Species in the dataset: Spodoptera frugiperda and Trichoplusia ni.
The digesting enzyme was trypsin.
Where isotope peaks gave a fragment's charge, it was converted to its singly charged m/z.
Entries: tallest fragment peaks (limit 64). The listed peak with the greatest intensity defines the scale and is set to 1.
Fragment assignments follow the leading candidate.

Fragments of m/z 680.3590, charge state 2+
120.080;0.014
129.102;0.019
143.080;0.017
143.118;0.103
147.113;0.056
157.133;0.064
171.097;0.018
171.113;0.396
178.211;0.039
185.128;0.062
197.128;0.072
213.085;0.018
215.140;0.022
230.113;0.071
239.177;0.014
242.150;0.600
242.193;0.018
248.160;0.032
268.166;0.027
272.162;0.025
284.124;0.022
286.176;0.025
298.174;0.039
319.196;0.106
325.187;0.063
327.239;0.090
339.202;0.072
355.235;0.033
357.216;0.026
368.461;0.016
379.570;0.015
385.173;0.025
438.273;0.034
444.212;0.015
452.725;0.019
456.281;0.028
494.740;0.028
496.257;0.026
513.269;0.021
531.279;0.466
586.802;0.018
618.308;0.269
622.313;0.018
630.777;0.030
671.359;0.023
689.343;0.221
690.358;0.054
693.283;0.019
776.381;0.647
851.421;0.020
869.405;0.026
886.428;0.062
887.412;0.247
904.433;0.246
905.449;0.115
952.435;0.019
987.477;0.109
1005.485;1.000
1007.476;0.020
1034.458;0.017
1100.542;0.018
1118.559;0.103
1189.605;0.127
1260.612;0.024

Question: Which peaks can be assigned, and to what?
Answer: 147.113 y1, 248.160 y2, 319.196 y3, 531.279 y5, 618.308 y6, 689.343 y7, 776.381 y8, 904.433 y9, 452.725 y9(2+), 1005.485 y10, 1118.559 y11, 1189.605 y12, 171.113 b2, 242.150 b3, 355.235 b4, 456.281 b5, 129.102 y1-H2O, 513.269 y5-H2O, 886.428 y9-H2O, 887.412 y9-NH3, 444.212 y9-NH3(2+), 987.477 y10-H2O, 494.740 y10-NH3(2+), 1100.542 y11-H2O, 586.802 y12-NH3(2+), 622.313 y13-NH3(2+), 438.273 b5-H2O, 143.118 a2, 327.239 a4, 671.359 p-H2O(2+), 143.080 internal-AA, 157.133 internal-AL-CO, 185.128 internal-AL, 197.128 internal-LT-H2O, 213.085 internal-PD, 215.140 internal-LT, 230.113 internal-TQ, 268.166 internal-ALT-H2O, 284.124 internal-PDA, 286.176 internal-ALT, 385.173 internal-PDAT

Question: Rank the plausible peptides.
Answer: {"VAALTQSASPDATK": "99%"}

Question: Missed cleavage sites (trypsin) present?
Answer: No missed sites.

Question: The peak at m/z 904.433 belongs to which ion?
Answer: At m/z 904.433: y9, corresponding to the last 9 residues (QSASPDATK), charge 1+.

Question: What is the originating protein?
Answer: WD repeat-containing protein 7 isoform X1 (LOC118279672, A0A9R0E4A9, Spodoptera frugiperda), residues 739 to 752 (shared; other genes: 2).